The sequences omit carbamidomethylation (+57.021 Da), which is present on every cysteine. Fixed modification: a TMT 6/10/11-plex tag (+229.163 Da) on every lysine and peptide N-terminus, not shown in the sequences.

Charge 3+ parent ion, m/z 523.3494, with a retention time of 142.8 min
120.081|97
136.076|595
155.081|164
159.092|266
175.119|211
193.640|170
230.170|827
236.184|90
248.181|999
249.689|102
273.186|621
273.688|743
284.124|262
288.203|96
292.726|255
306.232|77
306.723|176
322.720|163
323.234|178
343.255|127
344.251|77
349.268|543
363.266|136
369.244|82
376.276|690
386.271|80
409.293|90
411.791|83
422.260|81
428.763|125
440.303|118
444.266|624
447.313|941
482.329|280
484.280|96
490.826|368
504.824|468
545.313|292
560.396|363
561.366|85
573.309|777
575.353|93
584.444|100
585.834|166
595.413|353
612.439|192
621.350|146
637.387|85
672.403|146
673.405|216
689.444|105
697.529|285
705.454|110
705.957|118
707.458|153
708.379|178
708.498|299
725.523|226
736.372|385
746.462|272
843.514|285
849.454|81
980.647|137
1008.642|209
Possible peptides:
  RLLLPGELAK | 99%
Mods: only the fixed ones | Formula: C67[13C]8H132N16[15N]2O17 | Mass error: +2.3 ppm | Matched intensity: 43% | Cleavages seen: 8 of 9 | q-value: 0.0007 | Measured neutral mass: 1567.026 Da | Peptide ends: one end was not made by the enzyme | Residues whose order the peaks leave open: none
Annotation:
193.640 → b1^2
230.170 → whole tag
284.124 → internal-PGE
306.723 → b3^2
363.266 → b4^2
376.276 → y1
386.271 → b1
411.791 → b5^2
422.260 → y6^2
440.303 → b6^2
447.313 → y2
482.329 → b2-NH3
504.824 → b7^2
560.396 → y3
561.366 → b8^2
584.444 → a3
595.413 → b3-NH3
612.439 → b3
689.444 → y4
697.529 → a4
708.498 → b4-NH3
725.523 → b4
746.462 → y5
843.514 → y6
980.647 → a7
1008.642 → b7

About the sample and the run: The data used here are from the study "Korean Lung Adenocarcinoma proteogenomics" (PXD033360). Sample source (organism): Homo sapiens. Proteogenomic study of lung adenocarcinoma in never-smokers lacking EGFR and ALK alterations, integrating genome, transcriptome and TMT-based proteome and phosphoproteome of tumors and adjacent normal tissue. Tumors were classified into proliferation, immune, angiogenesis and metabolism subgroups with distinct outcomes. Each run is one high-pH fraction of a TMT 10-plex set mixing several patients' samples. Recorded for this sample: material: lung tissue; clinical group: never-smoker lung adenocarcinoma without EGFR or ALK alteration; extract: tryptic peptides, high-pH reversed-phase fraction, global proteome; fraction: 18. Protein cleavage by trypsin. Note that the data were acquired on Q Exactive with HCD fragmentation.